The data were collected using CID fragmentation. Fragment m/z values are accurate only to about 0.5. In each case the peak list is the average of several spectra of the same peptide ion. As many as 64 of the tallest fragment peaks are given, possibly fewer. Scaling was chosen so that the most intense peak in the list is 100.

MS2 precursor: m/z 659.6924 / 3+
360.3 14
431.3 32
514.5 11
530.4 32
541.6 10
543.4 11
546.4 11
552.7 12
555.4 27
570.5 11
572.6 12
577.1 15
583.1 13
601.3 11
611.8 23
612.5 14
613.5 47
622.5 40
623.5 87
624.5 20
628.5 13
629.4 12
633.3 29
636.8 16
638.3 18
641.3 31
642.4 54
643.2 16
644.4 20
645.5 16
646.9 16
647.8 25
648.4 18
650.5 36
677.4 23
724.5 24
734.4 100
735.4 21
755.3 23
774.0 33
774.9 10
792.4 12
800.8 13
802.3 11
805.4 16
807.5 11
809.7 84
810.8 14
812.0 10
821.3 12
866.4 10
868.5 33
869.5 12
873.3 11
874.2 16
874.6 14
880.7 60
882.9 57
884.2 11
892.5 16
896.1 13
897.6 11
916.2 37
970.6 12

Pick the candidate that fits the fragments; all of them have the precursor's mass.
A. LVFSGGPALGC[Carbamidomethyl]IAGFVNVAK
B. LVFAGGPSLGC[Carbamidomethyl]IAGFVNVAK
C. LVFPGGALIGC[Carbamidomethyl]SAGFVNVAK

C, i.e. LVFPGGALIGC[Carbamidomethyl]SAGFVNVAK.

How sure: 99%
Fragment annotation:
431.3: y4
530.4: y5 +V
677.4: y6 +F
734.4: y7 +G
805.4: y8 +A
892.5: y9 +S
555.4: y11 2+ +GC[Carbamidomethyl]
611.8: y12 2+ +I
809.7: y17 2+
882.9: y18 2+ +F
360.3: b3 +LVF
642.4: b7
868.5: b9 +LI
543.4: b11 2+ +GC[Carbamidomethyl]
622.5: b13 2+ +SA
724.5: b15 2+ +GF
774.0: b16 2+ +V
880.7: b18 2+ +NV
916.2: b19 2+ +A
613.5: b13-H2O 2+
735.4: y7 isotope
869.5: b9 isotope